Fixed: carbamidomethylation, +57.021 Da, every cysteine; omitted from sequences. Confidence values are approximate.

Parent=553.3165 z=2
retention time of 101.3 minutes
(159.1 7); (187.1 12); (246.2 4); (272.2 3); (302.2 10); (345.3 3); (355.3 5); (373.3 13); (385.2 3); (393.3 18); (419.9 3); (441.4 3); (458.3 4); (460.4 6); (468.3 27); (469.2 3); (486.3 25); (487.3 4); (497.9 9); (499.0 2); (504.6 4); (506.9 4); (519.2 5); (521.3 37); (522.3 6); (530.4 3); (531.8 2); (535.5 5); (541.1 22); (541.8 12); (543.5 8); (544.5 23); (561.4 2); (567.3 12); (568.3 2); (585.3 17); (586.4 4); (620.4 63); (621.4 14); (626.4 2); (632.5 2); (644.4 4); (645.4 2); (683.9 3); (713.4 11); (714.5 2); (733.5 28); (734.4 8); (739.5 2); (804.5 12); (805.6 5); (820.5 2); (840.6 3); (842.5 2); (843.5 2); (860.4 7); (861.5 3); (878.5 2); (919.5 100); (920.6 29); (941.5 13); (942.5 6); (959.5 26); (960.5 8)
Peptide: SVDALVQFVK
ID confidence: 99%
Modifications: none
Chemical formula: C51H84N12O15
Mass error: +0.5 ppm
Share of listed intensity explained: 82%
Cleavages seen: 8 of 9
Measured neutral mass: 1104.618 Da
Stretches of unproven order: S1-V2
Labelled peaks:
159.1 a2
187.1 b2
246.2 y2
302.2 b3
355.3 b4-H2O
373.3 b4
393.3 y3
458.3 a5
460.4 y8++
468.3 b5-H2O
469.2 b5-H2O iso1
486.3 b5
487.3 b5 iso1
521.3 y4
522.3 y4 iso1
544.5 prec-H2O++
567.3 b6-H2O
568.3 b6-H2O iso1
585.3 b6
586.4 b6 iso1
620.4 y5
621.4 y5 iso1
713.4 b7
714.5 b7 iso1
733.5 y6
734.4 y6 iso1
804.5 y7
805.6 y7 iso1
842.5 b8-H2O
860.4 b8
861.5 b8 iso1
919.5 y8
920.6 y8 iso1
941.5 b9-H2O
959.5 b9
960.5 b9 iso1

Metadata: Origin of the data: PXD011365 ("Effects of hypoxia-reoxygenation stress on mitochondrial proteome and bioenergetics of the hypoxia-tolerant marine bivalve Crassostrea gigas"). Material from Magallana gigas was analysed. Sample conditions: material: gill mitochondria; extract: phosphoprotein-enriched mitochondrial proteins. Digestion was done with trypsin. Fragment ions were generated by CID. Fragment tolerance: 0.5 m/z.